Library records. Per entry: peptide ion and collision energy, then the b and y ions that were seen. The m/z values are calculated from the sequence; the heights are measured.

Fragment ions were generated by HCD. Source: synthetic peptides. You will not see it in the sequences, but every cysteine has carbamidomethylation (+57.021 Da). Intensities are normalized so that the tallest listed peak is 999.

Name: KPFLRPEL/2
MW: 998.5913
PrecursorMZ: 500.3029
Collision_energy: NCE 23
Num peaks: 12
132.102 40 y1
226.155 100 b2
358.197 40 y3
373.223 20 b3
434.756 130 b7++
436.255 699 y7++
486.307 20 b4
514.298 40 y4
627.382 90 y5
642.409 40 b5
774.451 310 y6
871.504 999 y7

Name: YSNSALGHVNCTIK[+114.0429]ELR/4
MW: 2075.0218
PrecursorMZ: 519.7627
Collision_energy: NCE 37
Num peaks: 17
175.119 340 y1
251.103 210 b2
288.203 450 y2
365.146 30 b3
386.737 40 y5++
417.246 380 y3
659.383 999 y4
692.362 170 y10++
720.872 150 y11++
772.468 330 y5
777.414 120 y12++
812.933 70 y13++
856.449 120 y14++
873.515 150 y6
1033.546 190 y7
1147.589 380 y8
1246.657 200 y9

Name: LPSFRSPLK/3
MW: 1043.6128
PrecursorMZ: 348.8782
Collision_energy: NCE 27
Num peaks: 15
147.113 230 y1
211.144 10 b2
260.197 10 y2
344.692 20 b6++
357.250 20 y3
374.229 30 y6++
393.219 50 b7++
417.745 280 y7++
444.282 20 y4
466.272 999 y8++
600.383 20 y5
688.378 90 b6
747.451 90 y6
785.430 220 b7
834.483 220 y7

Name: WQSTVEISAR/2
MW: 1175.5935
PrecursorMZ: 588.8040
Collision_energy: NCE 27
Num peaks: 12
175.119 20 y1
246.156 20 y2
315.145 310 b2
333.188 70 y3
402.177 30 b3
446.272 80 y4
495.764 20 y9++
575.315 140 y5
674.383 90 y6
775.431 130 y7
862.463 999 y8
990.521 100 y9

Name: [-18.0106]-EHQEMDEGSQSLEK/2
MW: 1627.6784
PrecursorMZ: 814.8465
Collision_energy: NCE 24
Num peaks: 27
147.113 250 y1
249.098 659 b2
276.155 230 y2
377.157 809 b3
389.239 90 y3
476.271 240 y4
506.199 999 b4
562.250 30 y10++
604.330 110 y5
620.730 50 b11++
637.240 450 b5
690.801 200 y12++
691.362 110 y6
748.384 549 y7
752.267 480 b6
877.426 460 y8
881.309 360 b7
938.331 80 b8
992.453 709 y9
1025.363 70 b9
1123.494 599 y10
1153.422 110 b10
1240.453 70 b11
1252.536 599 y11
1353.538 90 b12
1380.595 240 y12
1482.580 160 b13

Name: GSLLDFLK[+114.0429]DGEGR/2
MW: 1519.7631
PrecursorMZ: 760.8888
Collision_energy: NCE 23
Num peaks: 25
175.119 80 y1
232.140 260 y2
258.145 240 b3
361.183 70 y3
371.229 280 b4
418.204 370 y4
486.256 290 b5
518.265 60 y8++
533.231 679 y5
575.778 130 y9++
632.320 589 y10++
633.324 230 b6
688.862 320 y11++
732.378 300 y12++
746.408 350 b7
775.369 999 y6
888.453 569 y7
988.546 440 b8
1035.522 609 y8
1103.573 280 b9
1150.549 969 y9
1160.595 60 b10
1263.633 180 y10
1289.637 250 b11
1346.659 70 b12

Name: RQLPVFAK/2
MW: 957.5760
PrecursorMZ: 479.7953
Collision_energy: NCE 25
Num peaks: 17
147.113 649 y1
218.150 619 y2
248.156 120 b4++
285.167 20 b2
297.690 50 b5++
365.218 340 y3
371.224 140 b6++
398.251 170 b3
406.742 70 b7++
464.287 20 y4
495.304 20 b4
561.340 120 y5
594.372 949 b5
674.424 30 y6
741.441 999 b6
802.482 50 y7
812.478 929 b7

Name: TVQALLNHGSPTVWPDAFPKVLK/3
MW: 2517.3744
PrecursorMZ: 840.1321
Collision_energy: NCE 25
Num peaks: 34
147.113 19 y1
201.123 96 b2
260.197 19 y2
329.182 58 b3
400.219 58 b4
507.803 653 y9++
511.275 19 b10++
513.303 38 b5
584.413 77 y5
600.842 346 y10++
610.325 77 b12++
650.377 19 y11++
659.859 96 b13++
731.481 38 y6
749.427 115 y13++
752.899 192 b14++
801.425 38 b15++
802.519 58 y7
821.454 38 y15++
889.983 38 y16++
917.545 58 y8
947.005 38 y17++
1003.547 96 y18++
1014.598 999 y9
1021.543 230 b10
1060.089 58 y19++
1095.607 115 y20++
1130.100 19 b21++
1159.636 115 y21++
1186.642 19 b22++
1200.678 192 y10
1219.643 38 b12
1318.711 346 b13
1504.791 173 b14

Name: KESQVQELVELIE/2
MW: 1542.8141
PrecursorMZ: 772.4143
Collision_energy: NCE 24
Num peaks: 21
148.060 70 y1
261.145 390 y2
374.229 70 y3
471.748 60 b8++
473.235 20 b4
503.271 100 y4
521.282 170 b9++
572.304 120 b5
585.804 999 b10++
602.340 30 y5
642.346 999 b11++
698.888 300 b12++
700.362 50 b6
715.424 10 y6
829.405 60 b7
844.466 10 y7
942.489 100 b8
972.525 10 y8
1041.557 190 b9
1170.600 310 b10
1283.684 320 b11

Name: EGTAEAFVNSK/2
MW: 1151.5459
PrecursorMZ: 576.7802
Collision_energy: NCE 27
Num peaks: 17
147.113 30 y1
187.071 60 b2
234.145 110 y2
288.119 100 b3
348.188 290 y3
359.156 50 b4
397.706 20 y7++
433.224 30 y8++
447.256 260 y4
483.748 30 y9++
488.199 30 b5
594.325 509 y5
665.362 999 y6
794.404 689 y7
865.441 330 y8
966.489 70 y9
1023.511 30 y10